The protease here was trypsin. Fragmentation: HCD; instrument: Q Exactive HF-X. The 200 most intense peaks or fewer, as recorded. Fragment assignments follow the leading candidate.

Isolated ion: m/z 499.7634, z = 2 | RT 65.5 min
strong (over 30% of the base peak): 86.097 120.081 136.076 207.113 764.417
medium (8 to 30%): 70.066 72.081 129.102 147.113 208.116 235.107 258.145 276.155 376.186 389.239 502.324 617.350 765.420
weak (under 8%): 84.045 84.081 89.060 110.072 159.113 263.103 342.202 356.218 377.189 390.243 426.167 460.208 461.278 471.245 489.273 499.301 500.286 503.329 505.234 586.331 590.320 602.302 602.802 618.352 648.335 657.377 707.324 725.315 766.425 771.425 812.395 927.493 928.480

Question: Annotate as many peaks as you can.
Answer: y1 +K (147.113) | y2 +E (276.155) | y3 +L (389.239) | y4 +L (502.324) | y5 +D (617.350) | y6 +F (764.417) | b2 +AY (235.107) | y1-H2O (129.102) | y2-H2O (258.145) | a2 (207.113) | internal-FD (263.103) | internal-DLL (342.202) | internal-LLE (356.218) | internal-FDL (376.186) | internal-YFD (426.167) | internal-DLLE (471.245) | internal-FDLL (489.273) | immonium E-H2O (84.045) | immonium K-NH3 (84.081) | immonium L/I (86.097) | immonium F (120.081) | immonium Y (136.076) | a2 isotope (208.116) | internal-FDL isotope (377.189) | y3 isotope (390.243) | y4 isotope (503.329) | y5 isotope (618.352) | y6 isotope (765.420) | y6 2nd isotope (766.425)

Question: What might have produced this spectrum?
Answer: AYFDLLEK (confident, 99%)

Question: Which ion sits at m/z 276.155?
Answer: Peak m/z 276.155 -> y2: the last 2 residues (EK), charge 1+.

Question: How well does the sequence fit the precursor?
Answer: The computed m/z is 499.7633; the error is therefore +0.2 ppm.

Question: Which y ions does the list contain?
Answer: y1, y2, y3, y4, y5 and y6.

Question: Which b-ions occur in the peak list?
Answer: b2.